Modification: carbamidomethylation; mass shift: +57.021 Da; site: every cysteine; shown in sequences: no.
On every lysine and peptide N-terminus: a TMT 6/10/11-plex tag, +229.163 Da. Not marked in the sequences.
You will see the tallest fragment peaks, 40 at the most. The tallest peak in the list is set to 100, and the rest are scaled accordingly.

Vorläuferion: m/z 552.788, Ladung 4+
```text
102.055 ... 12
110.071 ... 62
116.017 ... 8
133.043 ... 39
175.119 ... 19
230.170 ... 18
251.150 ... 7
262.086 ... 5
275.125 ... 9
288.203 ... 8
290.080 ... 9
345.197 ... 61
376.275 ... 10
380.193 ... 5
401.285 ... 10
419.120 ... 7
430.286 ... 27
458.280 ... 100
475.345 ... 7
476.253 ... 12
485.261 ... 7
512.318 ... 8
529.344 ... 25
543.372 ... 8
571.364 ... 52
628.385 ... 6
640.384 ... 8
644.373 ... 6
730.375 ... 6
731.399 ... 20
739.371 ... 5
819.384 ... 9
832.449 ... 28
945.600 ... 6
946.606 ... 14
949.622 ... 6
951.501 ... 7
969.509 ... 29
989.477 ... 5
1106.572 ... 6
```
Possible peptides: {"DLLCEELHHTSDQLIR": "very high, 99%"}
PTMs: only the fixed ones | Share of listed intensity explained: 90% | Backbone bonds with an ion: 14 of 15 | Measured neutral mass: 2207.123 Da
Labelled peaks: 175.119 is y1, 288.203 is y2, 401.285 is y3, 529.344 is y4, 644.373 is y5, 832.449 is y7, 969.509 is y8, 485.261 is y8^2, 1106.572 is y9, 819.384 is y13^2, 345.197 is b1, 458.280 is b2, 571.364 is b3, 731.399 is b4, 989.477 is b6, 739.371 is b10^2, 512.318 is y4-17, 951.501 is y8-18, 476.253 is y8-18^2, 430.286 is a2, 543.372 is a3, 251.150 is internal LH, 262.086 is internal CE-28, 275.125 is internal HH, 290.080 is internal CE, 380.193 is internal ELH, 419.120 is internal CEE, 102.055 is immonium E, 110.071 is immonium H, 133.043 is immonium C(cam), 230.170 is whole tag

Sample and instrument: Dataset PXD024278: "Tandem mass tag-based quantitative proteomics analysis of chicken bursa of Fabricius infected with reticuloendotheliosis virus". Sample: Gallus gallus. Sample details: strain: specific-pathogen-free chicken; material: bursa of Fabricius; fraction: 5. Digestion enzyme: trypsin. MS2 spectra: HCD, acquired on Q Exactive Plus.